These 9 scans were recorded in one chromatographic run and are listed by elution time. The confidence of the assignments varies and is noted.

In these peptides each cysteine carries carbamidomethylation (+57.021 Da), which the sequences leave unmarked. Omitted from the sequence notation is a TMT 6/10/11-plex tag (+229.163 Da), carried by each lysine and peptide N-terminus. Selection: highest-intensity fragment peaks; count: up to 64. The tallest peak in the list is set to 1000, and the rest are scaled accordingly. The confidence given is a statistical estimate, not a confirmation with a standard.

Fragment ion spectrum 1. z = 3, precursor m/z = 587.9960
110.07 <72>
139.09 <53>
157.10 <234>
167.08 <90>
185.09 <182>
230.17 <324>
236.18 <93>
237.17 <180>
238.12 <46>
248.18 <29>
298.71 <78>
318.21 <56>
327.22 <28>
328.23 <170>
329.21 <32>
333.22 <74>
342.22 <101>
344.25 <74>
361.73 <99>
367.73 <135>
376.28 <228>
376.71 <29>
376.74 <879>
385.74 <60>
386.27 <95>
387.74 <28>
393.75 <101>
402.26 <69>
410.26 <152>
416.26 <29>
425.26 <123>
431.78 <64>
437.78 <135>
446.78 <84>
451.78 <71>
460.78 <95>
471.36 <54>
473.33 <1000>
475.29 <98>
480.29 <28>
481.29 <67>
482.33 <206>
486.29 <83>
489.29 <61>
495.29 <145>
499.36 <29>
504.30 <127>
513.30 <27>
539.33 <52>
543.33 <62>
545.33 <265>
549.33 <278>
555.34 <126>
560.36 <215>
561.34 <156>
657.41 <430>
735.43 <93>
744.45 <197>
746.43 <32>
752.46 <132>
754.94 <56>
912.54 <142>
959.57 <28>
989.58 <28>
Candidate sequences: {"RLPSS(+79.97)PASPSPK": 0.85, "RLPS(+79.97)SPASPSPK": 0.15}
The site of the modification is ambiguous.
Molecular formula: C69[13C]8H131N18[15N]2O24P
Monoisotopic mass: 1760.9592 Da
Bonds covered: 10 of 11
Marked peaks (best match): int. PS-28 (157.10); int. PS-18 (167.08); int. PS (185.09); tag ion (230.17); y2^2 (237.17); b3^2 (298.71); y4^2 (329.21); b4-18^2 (333.22); b4^2 (342.22); y1 (376.28); b5-98^2 (376.74); b1 (386.27); b6-98^2 (425.26); b7-98^2 (460.78); a2 (471.36); y2 (473.33); b2-17 (482.33); b2 (499.36); b8-98^2 (504.30); y3-17 (543.33); precursor-98^3 (555.34); y3 (560.36); y4 (657.41); y5 (744.45); b5-98 (752.46); y7 (912.54)

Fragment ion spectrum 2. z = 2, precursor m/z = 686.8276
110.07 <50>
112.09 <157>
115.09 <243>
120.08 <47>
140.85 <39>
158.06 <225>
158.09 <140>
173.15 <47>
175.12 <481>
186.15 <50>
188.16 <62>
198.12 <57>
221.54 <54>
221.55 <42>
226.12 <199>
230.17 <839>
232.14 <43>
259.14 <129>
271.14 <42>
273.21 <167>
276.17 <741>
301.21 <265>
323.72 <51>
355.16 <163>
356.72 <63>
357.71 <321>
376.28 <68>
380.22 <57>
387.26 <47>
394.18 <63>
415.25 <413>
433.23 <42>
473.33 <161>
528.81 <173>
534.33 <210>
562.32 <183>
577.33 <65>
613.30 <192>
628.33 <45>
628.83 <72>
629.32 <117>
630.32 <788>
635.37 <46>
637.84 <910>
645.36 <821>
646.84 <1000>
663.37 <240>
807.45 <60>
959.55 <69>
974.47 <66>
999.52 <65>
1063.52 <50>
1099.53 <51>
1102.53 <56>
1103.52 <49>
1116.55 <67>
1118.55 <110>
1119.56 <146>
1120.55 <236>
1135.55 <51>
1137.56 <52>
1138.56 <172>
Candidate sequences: {"ANFT(+79.97)PQETR": 0.99}
Molecular formula: C53[13C]4H91N15[15N]O21P
Monoisotopic mass: 1371.6387 Da
Bonds covered: 6 of 8
Marked peaks: imm. R-17 (112.09); imm. F (120.08); y1-17 (158.09); y1 (175.12); int. PQ-28 (198.12); int. PQ (226.12); tag ion (230.17); y2-17 (259.14); a1 (273.21); y2 (276.17); b1 (301.21); int. PQE (355.16); a2 (387.26); b2 (415.25); a3 (534.33); b3 (562.32); y5-17 (613.30); y5 (630.32); precursor-98^2 (637.84); b4-98 (645.36); y8-98 (974.47); b7-98 (999.52)

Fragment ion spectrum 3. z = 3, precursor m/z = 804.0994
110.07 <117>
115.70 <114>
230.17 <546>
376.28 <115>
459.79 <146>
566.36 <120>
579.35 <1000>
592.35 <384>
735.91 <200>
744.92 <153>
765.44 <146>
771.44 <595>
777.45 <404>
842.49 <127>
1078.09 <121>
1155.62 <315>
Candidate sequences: {"ETTKVGT(+79.97)PTDIHSEK": 0.90}
Molecular formula: C93[13C]12H176N22[15N]3O36P
Monoisotopic mass: 2409.2761 Da
Bonds covered: 5 of 14
Marked peaks: imm. H (110.07); tag ion (230.17); y1 (376.28); b4^2 (459.79); b7-98^2 (579.35); y3 (592.35); b10-98^2 (735.91); precursor-98^3 (771.44); y5 (842.49); y8 (1155.62)

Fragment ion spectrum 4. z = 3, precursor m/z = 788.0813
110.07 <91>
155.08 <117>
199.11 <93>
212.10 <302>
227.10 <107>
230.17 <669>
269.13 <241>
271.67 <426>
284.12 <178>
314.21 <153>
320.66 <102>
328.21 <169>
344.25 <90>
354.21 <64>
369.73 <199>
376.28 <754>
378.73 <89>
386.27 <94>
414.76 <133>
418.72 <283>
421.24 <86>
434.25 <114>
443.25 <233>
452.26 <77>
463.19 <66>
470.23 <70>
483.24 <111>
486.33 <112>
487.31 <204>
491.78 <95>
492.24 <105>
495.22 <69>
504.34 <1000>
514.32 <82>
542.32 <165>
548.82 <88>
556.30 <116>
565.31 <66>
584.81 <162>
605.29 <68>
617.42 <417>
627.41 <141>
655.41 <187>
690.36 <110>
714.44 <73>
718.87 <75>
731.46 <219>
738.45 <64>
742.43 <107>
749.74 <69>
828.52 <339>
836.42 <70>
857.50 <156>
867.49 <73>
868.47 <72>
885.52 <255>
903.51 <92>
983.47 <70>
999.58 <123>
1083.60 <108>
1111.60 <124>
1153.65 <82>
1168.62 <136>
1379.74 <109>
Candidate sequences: {"RSS(+79.97)ITEPEGPNGPNIQK": 0.75, "RS(+79.97)SITEPEGPNGPNIQK": 0.20}
The site of the modification is ambiguous.
Marked peaks (best match): int. GP (155.08); int. EP-28 (199.11); int. PN (212.10); int. EP (227.10); tag ion (230.17); int. GPN (269.13); b3-98^2 (271.67); int. PEG (284.12); b3^2 (320.66); b4-98^2 (328.21); y1 (376.28); b5-98^2 (378.73); b1 (386.27); y5^2 (414.76); b5-18^2 (418.72); b6-98^2 (443.25); b6-18^2 (483.24); y2-18 (486.33); y2-17 (487.31); b7-98^2 (491.78); b6^2 (492.24); int. PEGPN (495.22); y2 (504.34); b3-98 (542.32); y8^2 (548.82); b8-98^2 (556.30); b9-98^2 (584.81); b8^2 (605.29); y3 (617.42); b4-98 (655.41); b11-98^2 (690.36); y4-17 (714.44); b12-98^2 (718.87); y4 (731.46); y5 (828.52); b5-18 (836.42); b6 (983.47); y7 (999.58); b8-98 (1111.60); y9 (1153.65); b9-98 (1168.62); y11 (1379.74)

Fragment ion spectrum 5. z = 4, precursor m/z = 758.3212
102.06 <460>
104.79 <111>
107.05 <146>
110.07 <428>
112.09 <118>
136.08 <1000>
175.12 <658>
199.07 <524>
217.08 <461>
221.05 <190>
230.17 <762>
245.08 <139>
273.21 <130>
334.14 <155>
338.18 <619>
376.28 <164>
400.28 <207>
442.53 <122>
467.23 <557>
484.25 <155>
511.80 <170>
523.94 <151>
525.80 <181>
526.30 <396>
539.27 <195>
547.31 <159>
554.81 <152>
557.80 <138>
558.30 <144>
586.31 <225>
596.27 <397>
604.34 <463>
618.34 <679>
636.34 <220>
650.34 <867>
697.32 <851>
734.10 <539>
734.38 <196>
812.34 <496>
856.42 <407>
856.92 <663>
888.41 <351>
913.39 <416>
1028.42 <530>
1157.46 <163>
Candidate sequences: {"GLM(+15.99)AGGRPEGQYS(+79.97)EDEDTDTEEYR": 0.85, "GLM(+15.99)AGGRPEGQY(+79.97)SEDEDTDTEEYR": 0.10}
The site of the modification is ambiguous.
Molecular formula: C118[13C]4H186N32[15N]O53PS
Monoisotopic mass: 3029.2437 Da
Bonds covered: 14 of 23
Marked peaks (best match): imm. E (102.06); imm. R-17 (112.09); imm. Y (136.08); y1 (175.12); int. DT-18 (199.07); int. DT (217.08); tag ion (230.17); int. ED (245.08); y2 (338.18); b2 (400.28); y3 (467.23); b3 (547.31); b9^2 (557.80); b9^2 isotope (558.30); b10^2 (586.31); y4 (596.27); b11^2 (650.34); y5 (697.32); y6 (812.34); y7 (913.39); y8 (1028.42); y9 (1157.46)

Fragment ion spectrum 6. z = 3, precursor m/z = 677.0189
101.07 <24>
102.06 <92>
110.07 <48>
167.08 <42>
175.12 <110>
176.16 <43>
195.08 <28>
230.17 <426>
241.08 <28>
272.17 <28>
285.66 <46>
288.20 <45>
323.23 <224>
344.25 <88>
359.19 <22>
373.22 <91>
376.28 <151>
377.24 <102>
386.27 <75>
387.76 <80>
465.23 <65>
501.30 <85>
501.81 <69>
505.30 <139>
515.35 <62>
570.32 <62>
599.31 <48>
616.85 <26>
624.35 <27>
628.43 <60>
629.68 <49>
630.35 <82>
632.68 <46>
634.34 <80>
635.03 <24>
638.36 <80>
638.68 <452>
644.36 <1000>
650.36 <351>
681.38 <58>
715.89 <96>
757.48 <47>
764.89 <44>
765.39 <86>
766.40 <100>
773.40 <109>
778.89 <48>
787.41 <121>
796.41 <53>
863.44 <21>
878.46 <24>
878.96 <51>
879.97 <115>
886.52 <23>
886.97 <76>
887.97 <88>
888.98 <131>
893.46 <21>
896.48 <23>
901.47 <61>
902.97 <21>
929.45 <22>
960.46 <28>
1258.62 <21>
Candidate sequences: {"RDS(+79.97)ETEVEELRK": 0.98}
Molecular formula: C76[13C]8H144N21[15N]2O32P
Monoisotopic mass: 2028.0294 Da
Bonds covered: 8 of 11
Marked peaks: imm. E (102.06); tag ion (230.17); b3-98^2 (285.66); y3^2 (323.23); y1 (376.28); b1 (386.27); y4^2 (387.76); b6-98^2 (465.23); b2 (501.30); y6^2 (501.81); y2-17 (515.35); b3-98 (570.32); y8^2 (616.85); y3-17 (628.43); precursor-98^3 (644.36); y9^2 (681.38); y10-98^2 (715.89); y4-17 (757.48); y10^2 (764.89); y11-98^2 (773.40); y5-17 (886.52); b6-98 (929.45)

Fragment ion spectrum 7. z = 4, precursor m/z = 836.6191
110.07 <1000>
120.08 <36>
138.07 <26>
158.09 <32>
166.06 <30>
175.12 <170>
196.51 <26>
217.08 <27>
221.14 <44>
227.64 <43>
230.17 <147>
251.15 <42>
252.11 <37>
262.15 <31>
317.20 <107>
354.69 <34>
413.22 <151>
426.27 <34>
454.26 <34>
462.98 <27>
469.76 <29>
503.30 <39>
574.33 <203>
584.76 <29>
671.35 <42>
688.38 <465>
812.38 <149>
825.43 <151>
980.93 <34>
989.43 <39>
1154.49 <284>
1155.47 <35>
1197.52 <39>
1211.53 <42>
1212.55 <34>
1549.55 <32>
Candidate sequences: {"SHS(+79.97)ANDSEEFFREDDSGADLHNATNLR": 0.85}
Molecular formula: C132[13C]4H205N41[15N]O55P
Monoisotopic mass: 3342.4378 Da
Bonds covered: 8 of 26
Marked peaks: imm. H (110.07); imm. F (120.08); y1-17 (158.09); y1 (175.12); int. SE (217.08); b2^2 (227.64); tag ion (230.17); int. LH (251.15); int. HN (252.11); b3-98^2 (262.15); b1 (317.20); b5-98^2 (354.69); y7^2 (413.22); a2 (426.27); b2 (454.26); y8^2 (469.76); y4 (503.30); y5 (574.33); b9-98^2 (584.76); y6-17 (671.35); y6 (688.38); y7 (825.43); b15-98^2 (989.43); b19-98^2 (1154.49)

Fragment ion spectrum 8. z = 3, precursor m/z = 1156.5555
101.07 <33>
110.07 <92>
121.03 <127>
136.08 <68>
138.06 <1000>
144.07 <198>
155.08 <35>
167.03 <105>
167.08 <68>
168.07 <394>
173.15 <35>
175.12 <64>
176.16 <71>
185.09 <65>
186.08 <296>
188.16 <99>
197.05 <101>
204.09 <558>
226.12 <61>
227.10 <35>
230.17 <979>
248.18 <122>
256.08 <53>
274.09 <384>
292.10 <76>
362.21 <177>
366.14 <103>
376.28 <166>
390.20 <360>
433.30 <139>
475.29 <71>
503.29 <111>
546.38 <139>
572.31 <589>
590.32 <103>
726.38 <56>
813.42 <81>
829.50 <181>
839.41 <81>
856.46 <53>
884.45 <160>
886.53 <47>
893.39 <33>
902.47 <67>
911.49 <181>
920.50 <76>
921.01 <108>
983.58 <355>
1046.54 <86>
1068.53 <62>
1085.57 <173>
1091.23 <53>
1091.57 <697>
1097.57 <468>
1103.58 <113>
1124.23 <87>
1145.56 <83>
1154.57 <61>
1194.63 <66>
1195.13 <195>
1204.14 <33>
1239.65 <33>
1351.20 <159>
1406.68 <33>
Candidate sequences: {"CLS(+79.97)PGSAPSLGPDGGGGGSGLRAS(+79.97)PGPGELGK": 0.60, "CLS(+79.97)PGSAPSLGPDGGGGGS(+79.97)GLRASPGPGELGK": 0.10, "CLSPGSAPS(+79.97)LGPDGGGGGSGLRAS(+79.97)PGPGELGK": 0.05, "CLSPGS(+79.97)APSLGPDGGGGGSGLRAS(+79.97)PGPGELGK": 0.05}
The site of the modification is ambiguous.
Marked peaks (best match): tag ion (230.17); a1 (362.21); y1 (376.28); b1 (390.20); y2 (433.30); a2 (475.29); b2 (503.29); y3 (546.38); b3-98 (572.31); b5-98 (726.38); b6-98 (813.42); y6 (829.50); b7-98 (884.45); y7 (886.53); b6-18 (893.39); y19-98^2 (911.49); y8 (983.58); b9-98 (1068.53); y25-98^2 (1194.63)

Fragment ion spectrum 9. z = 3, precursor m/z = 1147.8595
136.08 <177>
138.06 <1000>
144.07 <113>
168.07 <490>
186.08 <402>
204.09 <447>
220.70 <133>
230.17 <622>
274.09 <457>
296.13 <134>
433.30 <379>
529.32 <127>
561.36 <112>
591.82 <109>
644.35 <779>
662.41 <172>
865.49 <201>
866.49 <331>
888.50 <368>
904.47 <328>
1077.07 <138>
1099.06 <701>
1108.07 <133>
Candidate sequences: {"LGEDPYYTENGGGQGYSSGPGAS(+79.97)PETQGK": 0.70, "LGEDPYY(+79.97)TENGGGQGYSSGPGASPETQGK": 0.05}
The site of the modification is ambiguous.
Marked peaks (best match): imm. Y (136.08); tag ion (230.17); y2 (433.30); b3 (529.32); y3 (561.36); y10-98^2 (591.82); b4 (644.35); y4 (662.41); y6 (888.50); b6 (904.47)

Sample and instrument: Sample: Mus musculus. Sample conditions: method: TMT labelled, phosphopeptide enrichment, LC-MS/MS. Protease used: trypsin. How were the ions fragmented? By HCD.